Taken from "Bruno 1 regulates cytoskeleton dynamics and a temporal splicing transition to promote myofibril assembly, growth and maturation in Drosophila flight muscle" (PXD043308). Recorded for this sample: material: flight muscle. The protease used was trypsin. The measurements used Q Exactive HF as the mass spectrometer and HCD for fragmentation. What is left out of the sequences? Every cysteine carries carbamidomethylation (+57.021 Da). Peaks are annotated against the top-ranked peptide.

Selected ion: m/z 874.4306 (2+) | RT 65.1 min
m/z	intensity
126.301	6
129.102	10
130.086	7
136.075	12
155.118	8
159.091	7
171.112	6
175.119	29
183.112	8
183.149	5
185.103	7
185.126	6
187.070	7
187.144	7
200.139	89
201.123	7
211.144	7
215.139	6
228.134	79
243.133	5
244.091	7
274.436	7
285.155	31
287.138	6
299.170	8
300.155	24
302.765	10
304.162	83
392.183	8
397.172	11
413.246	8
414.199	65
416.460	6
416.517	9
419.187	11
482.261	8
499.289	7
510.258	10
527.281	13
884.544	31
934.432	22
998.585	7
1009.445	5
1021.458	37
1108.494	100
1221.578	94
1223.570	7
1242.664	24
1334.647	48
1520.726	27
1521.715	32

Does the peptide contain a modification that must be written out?
No modifications to list.

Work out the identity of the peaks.
175.119 is y_1, 304.162 is y_2, 419.187 is y_3, 934.432 is y_7, 1021.458 is y_8, 1108.494 is y_9, 1221.578 is y_10, 1520.726 is y_13, 228.134 is b_2, 285.155 is b_3, 414.199 is b_4, 527.281 is b_5, 287.138 is y_2-NH3, 397.172 is b_4-NH3, 510.258 is b_5-NH3, 200.139 is a_2, 499.289 is a_5, 171.112 is internal-LG, 183.112 is internal-LS-H2O, 187.070 is internal-GE, 201.123 is internal-LS, 215.139 is internal-EI-CO, 243.133 is internal-EI, 300.155 is internal-LGE

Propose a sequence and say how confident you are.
{"NLGEILSSCELIDER": 0.99}

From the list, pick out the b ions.
b2, b3, b4 and b5.